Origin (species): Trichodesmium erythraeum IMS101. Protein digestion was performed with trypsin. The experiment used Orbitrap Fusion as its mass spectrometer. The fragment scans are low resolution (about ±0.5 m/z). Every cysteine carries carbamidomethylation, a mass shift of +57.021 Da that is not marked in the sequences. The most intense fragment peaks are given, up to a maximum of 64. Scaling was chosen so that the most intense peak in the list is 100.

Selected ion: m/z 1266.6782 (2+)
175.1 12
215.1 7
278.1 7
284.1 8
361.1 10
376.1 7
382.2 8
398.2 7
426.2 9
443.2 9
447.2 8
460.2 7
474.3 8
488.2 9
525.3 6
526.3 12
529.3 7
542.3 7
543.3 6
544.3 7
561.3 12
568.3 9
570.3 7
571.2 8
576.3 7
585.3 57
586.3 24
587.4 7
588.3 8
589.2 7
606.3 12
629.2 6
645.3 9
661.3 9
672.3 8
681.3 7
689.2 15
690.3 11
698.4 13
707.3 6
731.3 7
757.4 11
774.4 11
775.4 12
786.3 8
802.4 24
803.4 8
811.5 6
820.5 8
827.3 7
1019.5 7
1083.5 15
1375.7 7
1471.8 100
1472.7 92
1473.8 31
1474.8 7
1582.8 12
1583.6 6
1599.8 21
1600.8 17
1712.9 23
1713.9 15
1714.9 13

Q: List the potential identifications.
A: ASGLNYTILQPSGFASNLLPLAER
Confidence in the match: 99%

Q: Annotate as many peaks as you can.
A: 175.1 [y1]; 426.2 [b5-NH3]; 443.2 [b5]; 488.2 [y4]; 568.3 [y5-NH3]; 585.3 [y5]; 586.3 [y5 isotope]; 588.3 [b6-H2O]; 606.3 [b6]; 681.3 [y6-NH3]; 689.2 [b7-H2O]; 698.4 [y6]; 707.3 [b7]; 802.4 [b8-H2O]; 811.5 [y7]; 820.5 [b8]; 1083.5 [y10]; 1471.8 [y14]; 1472.7 [y14 isotope]; 1582.8 [y15-NH3]; 1583.6 [y15-NH3 isotope]; 1599.8 [y15]; 1600.8 [y15 isotope]; 1712.9 [y16]; 1713.9 [y16 isotope]

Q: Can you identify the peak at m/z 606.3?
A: m/z 606.3 is identified as b6, representing the first 6 residues (ASGLNY), charge 1+.

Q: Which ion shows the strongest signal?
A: m/z 1471.8: y14, the last 14 residues (PSGFASNLLPLAER), charge 1+.

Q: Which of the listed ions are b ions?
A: b5, b6, b7 and b8.